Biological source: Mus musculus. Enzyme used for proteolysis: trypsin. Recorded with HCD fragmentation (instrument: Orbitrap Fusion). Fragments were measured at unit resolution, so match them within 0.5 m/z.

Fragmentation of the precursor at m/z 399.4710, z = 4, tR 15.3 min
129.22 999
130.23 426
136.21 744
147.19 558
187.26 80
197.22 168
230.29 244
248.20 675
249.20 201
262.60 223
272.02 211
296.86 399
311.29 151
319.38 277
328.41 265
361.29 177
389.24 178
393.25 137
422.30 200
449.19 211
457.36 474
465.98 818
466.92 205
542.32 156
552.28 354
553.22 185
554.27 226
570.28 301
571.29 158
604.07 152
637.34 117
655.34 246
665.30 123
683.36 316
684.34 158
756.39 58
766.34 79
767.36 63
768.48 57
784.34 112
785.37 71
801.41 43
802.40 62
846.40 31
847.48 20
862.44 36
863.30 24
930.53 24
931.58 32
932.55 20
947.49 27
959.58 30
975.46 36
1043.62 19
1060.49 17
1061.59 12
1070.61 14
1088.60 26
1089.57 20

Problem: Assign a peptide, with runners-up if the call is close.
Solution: {"MKEYLEGRNLITK": "99%"}

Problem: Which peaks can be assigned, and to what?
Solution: 129.22: y1-H2O; 136.21: immonium Y; 147.19: y1; 248.20: y2; 361.29: y3; 389.24: b3; 465.98: y8 2+; 552.28: b4; 604.07: y10 2+; 637.34: a5; 665.30: b5; 801.41: y7; 930.53: y8; 1043.62: y9

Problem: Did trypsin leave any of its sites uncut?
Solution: 2 in total, after K2 and R8.

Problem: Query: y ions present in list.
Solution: y1, y2, y3, y7, y8, y9 and y10.

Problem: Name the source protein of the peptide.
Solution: SLIT-ROBO Rho GTPase-activating protein 2 (Srgap2, Q91Z67), residues 454 to 466.